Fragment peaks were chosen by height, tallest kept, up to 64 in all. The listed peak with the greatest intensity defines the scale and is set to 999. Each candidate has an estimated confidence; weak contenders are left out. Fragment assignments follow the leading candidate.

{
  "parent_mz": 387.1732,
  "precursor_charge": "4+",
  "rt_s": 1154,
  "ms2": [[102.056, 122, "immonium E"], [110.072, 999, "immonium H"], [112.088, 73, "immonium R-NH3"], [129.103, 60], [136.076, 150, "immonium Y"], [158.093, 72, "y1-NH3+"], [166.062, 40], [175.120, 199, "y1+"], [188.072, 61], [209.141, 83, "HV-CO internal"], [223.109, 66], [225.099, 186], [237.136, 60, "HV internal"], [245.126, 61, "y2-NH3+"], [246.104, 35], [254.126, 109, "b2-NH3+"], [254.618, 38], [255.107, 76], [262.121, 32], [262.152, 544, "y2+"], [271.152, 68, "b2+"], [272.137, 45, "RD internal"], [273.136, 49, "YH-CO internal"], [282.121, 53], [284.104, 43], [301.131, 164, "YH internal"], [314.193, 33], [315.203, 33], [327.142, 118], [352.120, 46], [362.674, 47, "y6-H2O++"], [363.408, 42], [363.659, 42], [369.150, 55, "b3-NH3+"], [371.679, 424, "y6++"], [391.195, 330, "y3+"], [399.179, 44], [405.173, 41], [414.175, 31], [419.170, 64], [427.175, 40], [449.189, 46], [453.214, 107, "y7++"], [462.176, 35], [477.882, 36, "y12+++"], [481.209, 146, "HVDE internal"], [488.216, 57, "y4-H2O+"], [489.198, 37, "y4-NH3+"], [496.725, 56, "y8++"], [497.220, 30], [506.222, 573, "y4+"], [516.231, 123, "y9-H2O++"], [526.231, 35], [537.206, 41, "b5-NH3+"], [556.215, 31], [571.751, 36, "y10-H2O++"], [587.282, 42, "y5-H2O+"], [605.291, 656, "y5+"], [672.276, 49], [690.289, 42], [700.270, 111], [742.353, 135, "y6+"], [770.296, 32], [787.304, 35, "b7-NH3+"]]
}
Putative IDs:
  NRDE(-h2o)GSYHVDESR, long shot, 35%
  NRD(-h2o)EGSYHVDESR, long shot, 35%
  NRDEGS(-h2o)YHVDESR, long shot, 15%
  anything else, long shot, 15%
Too few site-determining ions to place the modification firmly.

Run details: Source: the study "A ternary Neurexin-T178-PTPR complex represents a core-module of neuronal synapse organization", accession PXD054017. Organisms in this study: Mus musculus and Rattus norvegicus. The digest was prepared with trypsin. Fragmentation technique: HCD.